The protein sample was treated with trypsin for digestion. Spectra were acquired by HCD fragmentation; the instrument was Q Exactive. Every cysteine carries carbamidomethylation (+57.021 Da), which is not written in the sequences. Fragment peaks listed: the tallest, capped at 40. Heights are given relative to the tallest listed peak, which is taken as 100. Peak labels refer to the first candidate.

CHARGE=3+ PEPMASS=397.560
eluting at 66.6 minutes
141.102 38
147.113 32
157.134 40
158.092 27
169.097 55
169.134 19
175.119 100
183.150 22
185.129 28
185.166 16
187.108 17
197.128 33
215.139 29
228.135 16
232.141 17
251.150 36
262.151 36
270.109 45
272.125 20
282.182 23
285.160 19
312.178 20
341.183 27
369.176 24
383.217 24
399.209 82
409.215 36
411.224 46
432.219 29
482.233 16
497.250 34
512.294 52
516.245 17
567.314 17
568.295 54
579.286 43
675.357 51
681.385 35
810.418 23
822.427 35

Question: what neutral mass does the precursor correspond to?
(m/z − 1.00728) × 3 = 1189.658 Da.

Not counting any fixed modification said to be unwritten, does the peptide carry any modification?
The answer is no.

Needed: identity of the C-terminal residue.
Arginine (R).

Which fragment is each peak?
y1-NH3 158.092
a2 169.134
y1 175.119
b2 197.128
int PAL 282.182
y2 312.178
y3 383.217
int PALE 411.224
y4 497.250
y5 568.295
y6 681.385
y7 810.418

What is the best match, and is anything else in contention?
#1 VPALEIANAHR: very strong, 99%

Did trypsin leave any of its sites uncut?
No missed cleavages.